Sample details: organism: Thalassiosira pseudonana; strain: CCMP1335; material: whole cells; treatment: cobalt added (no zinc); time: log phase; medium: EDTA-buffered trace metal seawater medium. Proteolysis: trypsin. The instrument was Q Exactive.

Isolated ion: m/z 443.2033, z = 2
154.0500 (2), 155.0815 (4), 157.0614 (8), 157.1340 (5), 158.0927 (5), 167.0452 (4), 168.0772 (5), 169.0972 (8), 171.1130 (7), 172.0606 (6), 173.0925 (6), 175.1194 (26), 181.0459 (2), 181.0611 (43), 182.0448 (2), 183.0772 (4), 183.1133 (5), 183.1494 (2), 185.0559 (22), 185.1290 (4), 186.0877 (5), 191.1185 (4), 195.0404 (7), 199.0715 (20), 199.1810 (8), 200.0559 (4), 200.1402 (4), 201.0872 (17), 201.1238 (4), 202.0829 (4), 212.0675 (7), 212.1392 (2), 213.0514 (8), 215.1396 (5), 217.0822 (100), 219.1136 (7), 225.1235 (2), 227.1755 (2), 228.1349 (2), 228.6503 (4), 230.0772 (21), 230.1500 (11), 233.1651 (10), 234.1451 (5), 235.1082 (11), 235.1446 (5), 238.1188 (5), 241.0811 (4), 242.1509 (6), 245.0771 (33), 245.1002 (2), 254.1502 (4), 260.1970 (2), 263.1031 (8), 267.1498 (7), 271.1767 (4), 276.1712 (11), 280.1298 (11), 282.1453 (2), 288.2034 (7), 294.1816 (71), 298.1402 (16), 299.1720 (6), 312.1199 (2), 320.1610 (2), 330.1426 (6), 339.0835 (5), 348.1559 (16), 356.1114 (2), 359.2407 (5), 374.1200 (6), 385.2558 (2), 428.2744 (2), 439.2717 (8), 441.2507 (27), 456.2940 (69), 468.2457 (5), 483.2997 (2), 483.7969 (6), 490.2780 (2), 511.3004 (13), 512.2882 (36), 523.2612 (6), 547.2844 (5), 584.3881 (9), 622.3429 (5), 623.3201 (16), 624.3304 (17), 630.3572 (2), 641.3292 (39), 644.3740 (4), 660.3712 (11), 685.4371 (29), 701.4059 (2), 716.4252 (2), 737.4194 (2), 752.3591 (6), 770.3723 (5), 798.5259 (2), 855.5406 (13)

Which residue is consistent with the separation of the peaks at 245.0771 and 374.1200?
The spacing of 129.0429 matches glutamate (E), whose residue mass is 129.0426.

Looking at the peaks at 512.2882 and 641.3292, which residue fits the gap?
The difference is 129.0410, which corresponds to glutamate (E), residue mass 129.0426.

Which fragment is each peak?
m/z 217.0822: a2
m/z 245.0771: b2
m/z 276.1712: y2-18
m/z 294.1816: y2
m/z 330.1426: int. EAF-18
m/z 348.1559: int. EAF
m/z 356.1114: b3-18
m/z 374.1200: b3
m/z 441.2507: y3
m/z 512.2882: y4
m/z 623.3201: y5-18
m/z 641.3292: y5
m/z 752.3591: y6-18
m/z 770.3723: y6

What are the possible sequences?
DEEAFFK
Match confidence: 95%

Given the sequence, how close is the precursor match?
Against the calculated m/z of 443.2031, the error is +0.5 ppm.

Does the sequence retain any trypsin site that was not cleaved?
The peptide contains none.

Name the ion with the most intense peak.
m/z 217.0822 represents a2, namely the first 2 residues (DE), charge 1+, minus CO.